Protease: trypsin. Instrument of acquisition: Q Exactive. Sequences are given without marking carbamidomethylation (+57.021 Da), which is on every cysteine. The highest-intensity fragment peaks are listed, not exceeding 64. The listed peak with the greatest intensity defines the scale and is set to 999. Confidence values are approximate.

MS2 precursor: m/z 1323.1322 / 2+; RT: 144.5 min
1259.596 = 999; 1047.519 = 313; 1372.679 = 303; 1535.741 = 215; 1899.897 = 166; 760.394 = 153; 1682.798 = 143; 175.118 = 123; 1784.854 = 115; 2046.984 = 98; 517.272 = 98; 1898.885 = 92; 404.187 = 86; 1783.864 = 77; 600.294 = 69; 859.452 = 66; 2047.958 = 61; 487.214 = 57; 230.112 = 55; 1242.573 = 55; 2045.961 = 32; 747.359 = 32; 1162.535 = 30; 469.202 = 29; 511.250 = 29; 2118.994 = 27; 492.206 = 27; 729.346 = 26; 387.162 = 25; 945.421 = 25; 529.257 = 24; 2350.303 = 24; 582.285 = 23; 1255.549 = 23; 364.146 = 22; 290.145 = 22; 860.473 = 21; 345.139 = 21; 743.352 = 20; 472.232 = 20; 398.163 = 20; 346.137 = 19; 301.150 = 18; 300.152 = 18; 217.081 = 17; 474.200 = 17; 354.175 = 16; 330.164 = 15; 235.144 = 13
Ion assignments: {"175.118": "y(1)", "217.081": "internal DT", "230.112": "internal TGA", "290.145": "y(2)", "300.152": "internal ALD", "330.164": "internal LDT", "345.139": "internal DTGA", "346.137": "internal FDT-18", "364.146": "internal FDT", "387.162": "y(3)-17", "404.187": "y(3)", "472.232": "b(5)", "511.250": "b(6)-18", "517.272": "y(4)", "529.257": "b(6)", "582.285": "b(7)-18", "600.294": "b(7)", "729.346": "b(8)-18", "743.352": "y(7)-17", "747.359": "b(8)", "760.394": "y(7)", "859.452": "y(8)", "945.421": "b(10)-18", "1047.519": "y(10)", "1162.535": "y(11)", "1242.573": "y(12)-17", "1255.549": "b(12)-18", "1259.596": "y(12)", "1372.679": "y(13)", "1535.741": "y(14)", "1682.798": "y(15)", "1783.864": "y(16)", "1784.854": "y(16) isotope", "1898.885": "y(17)", "1899.897": "y(17) isotope", "2045.961": "y(18)"}
Best candidate: AALDTGAFDTFYLPDGMVGSVLNDR
Certainty: 99%
Modifications: none
Calculated monoisotopic mass: 2644.2479 Da
Error: +0.7 ppm
Cleavages seen: 17 of 24
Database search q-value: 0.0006
Residues the ladder does not order: A1-T5, G16-M17, G19-V21